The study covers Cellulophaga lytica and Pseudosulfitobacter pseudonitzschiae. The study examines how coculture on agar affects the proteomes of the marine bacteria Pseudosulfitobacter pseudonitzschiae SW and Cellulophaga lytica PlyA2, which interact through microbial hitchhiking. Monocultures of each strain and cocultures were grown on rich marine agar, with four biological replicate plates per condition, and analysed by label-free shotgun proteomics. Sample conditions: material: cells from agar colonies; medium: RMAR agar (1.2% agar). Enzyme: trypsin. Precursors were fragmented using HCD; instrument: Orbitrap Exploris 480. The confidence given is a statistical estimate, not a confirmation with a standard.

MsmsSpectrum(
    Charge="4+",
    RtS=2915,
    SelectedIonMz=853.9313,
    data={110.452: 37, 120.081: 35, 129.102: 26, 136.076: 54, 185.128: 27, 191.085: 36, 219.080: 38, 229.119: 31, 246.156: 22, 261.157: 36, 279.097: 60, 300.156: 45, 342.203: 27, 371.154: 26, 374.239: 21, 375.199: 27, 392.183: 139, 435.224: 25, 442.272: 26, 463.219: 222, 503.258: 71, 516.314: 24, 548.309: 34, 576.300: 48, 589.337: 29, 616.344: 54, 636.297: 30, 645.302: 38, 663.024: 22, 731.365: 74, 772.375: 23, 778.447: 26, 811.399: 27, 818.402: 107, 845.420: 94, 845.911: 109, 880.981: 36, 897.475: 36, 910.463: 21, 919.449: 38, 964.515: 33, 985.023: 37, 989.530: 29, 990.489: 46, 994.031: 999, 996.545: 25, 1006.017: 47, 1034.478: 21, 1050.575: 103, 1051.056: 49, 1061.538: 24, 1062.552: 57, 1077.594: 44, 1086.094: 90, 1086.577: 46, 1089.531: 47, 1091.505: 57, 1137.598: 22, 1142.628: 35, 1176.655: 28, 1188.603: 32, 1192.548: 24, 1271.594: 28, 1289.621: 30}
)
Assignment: SMVDTVNKDVVSFLFKAELPTGDTSDIQEAR
Assignment confidence: almost certain
Other candidates: nothing close
Precursor error: +2.7 ppm; Intensity explained: 24%; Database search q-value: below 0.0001; Protein: Protein translocase subunit SecA (secA, F0RFD6); Residues: 1002-1032; Protein's organism: Cellulophaga lytica; Precursor neutral mass: 3411.696 Da; Residues the ladder does not order: S1-M2, V3-V10, S12-E18, A30-R31
Peaks accounted for:
120.081 immonium F
191.085 a2
219.080 b2
246.156 y2
371.154 internal PTGD
375.199 y3
503.258 y4
616.344 y5
636.297 y12-H2O²⁺
645.302 y12²⁺
731.365 y6
818.402 y7
919.449 y8
1006.017 b18²⁺
1034.478 y9
1061.538 a10
1062.552 b19²⁺
1089.531 b10
1091.505 y10
1188.603 b11
1192.548 y11
1271.594 y12-H2O
Likely co-fragmented peptide: YDIAIPEGVDANKVLADYVAAIGGK/3 at m/z 854.79, with y3 261.157, b2 279.097, y4 374.239, b3 392.183, b4 463.219, y6 516.314, b5 576.300, y8 778.447, y10 964.515, y11 1077.594